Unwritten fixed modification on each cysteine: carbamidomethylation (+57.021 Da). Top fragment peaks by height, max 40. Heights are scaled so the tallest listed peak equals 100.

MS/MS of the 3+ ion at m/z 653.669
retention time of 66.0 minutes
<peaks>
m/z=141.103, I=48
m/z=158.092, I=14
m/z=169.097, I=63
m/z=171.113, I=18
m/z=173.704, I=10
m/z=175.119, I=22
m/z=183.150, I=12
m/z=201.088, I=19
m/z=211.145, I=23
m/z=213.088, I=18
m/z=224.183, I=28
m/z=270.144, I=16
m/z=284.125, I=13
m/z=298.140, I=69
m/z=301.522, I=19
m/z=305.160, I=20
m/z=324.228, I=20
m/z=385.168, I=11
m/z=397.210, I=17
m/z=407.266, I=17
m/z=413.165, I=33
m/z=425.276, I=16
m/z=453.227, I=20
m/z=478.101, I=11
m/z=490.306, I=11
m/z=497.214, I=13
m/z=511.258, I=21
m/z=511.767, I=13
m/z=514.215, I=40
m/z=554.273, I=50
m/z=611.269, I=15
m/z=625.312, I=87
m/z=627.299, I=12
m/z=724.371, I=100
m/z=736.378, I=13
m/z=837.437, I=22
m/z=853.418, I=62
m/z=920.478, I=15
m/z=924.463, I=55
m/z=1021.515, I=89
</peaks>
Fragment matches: PA-CO internal at 141.103, y1-NH3 at 158.092, PA internal at 169.097, a2 at 171.113, y1 at 175.119, PL-CO internal at 183.150, AE internal at 201.088, PL internal at 211.145, PD internal at 213.088, TPA internal at 270.144, PDA internal at 284.125, AEP internal at 298.140, y2-NH3 at 305.160, PLL internal at 324.228, b4 at 385.168, PAEV internal at 397.210, PDAE internal at 413.165, PLLT internal at 425.276, y3 at 453.227, y9^2 at 511.258, b5 at 514.215, y4 at 554.273, b6 at 611.269, y5 at 625.312, y6 at 724.371, b8 at 837.437, y7 at 853.418, b9-H2O at 920.478, y8 at 924.463, y9 at 1021.515
Best candidate: TPDAEPLLTPAEVATMFR (prob. 0.99)
Mods: none
Elemental formula: C87H139N21O28S
Calculated monoisotopic mass: 1957.9819 Da
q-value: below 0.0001
Observed mass: 1957.985 Da
Stretches of unproven order: T1-A4, M16-F17

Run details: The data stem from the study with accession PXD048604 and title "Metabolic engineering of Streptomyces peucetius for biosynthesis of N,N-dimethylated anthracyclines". Source species: Streptomyces peucetius subsp. caesius. The proteins had been digested by trypsin. Spectra were acquired by HCD fragmentation; the instrument was Q Exactive HF.